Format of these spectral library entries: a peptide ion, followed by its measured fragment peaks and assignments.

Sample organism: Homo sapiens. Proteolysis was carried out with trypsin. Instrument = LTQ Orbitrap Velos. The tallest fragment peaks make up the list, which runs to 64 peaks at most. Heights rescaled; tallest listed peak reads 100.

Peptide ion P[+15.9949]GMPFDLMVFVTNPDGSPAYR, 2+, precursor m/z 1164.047
175.119 = 7 (y1)
217.133 = 6
238.118 = 19
302.117 = 31 (b3)
360.155 = 37 (internal-PFD)
473.238 = 19 (internal-PFDL)
482.241 = 8
489.245 = 19 (y4-NH3)
506.271 = 7 (y4)
546.235 = 8 (b5)
597.266 = 19
615.258 = 9
650.325 = 100 (y6)
661.264 = 8 (b6)
862.403 = 25 (y8)
976.449 = 8 (y9)
1077.495 = 19 (y10)
1176.562 = 8 (y11)
1323.652 = 32
1324.642 = 34
1422.710 = 28 (y13)
1553.740 = 22 (y14)
1667.822 = 9
2026.921 = 9
ID confidence: 0.90
Alternative assignments: PGM[+15.9949]PFDLMVFVTNPDGSPAYR (prob. 0.10)